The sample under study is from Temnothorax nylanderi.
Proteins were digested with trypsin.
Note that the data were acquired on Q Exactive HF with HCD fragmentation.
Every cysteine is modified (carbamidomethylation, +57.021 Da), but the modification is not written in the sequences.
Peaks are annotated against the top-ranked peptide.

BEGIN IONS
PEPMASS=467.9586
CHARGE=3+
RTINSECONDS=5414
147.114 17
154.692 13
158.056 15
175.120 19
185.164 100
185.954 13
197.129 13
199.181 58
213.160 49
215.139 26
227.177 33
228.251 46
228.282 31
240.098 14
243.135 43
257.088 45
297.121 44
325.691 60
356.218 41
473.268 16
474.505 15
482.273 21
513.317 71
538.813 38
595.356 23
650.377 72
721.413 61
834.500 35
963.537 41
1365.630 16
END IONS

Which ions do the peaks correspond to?
y1 (175.120); y5 (513.317); y6 (650.377); y6^2 (325.691); y7 (721.413); y8 (834.500); y9 (963.537); y9^2 (482.273); y10^2 (538.813); y11^2 (595.356); b2 (213.160); y9-H2O^2 (473.268); a2 (185.164); int. LL-CO (199.181); int. LE-CO (215.139); int. LL (227.177); int. LE (243.135); int. LLE (356.218)

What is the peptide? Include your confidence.
VLLLELAHGAPIR
Posterior probability: 0.99

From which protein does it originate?
Phosphotransferase (LOC112465487, A0A6J1R7A3, Temnothorax curvispinosus), residues 96 to 108 (shared; other genes: 1).

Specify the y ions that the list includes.
y1, y5, y6, y7, y8, y9, y10 and y11.

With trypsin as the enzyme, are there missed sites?
No missed cleavages.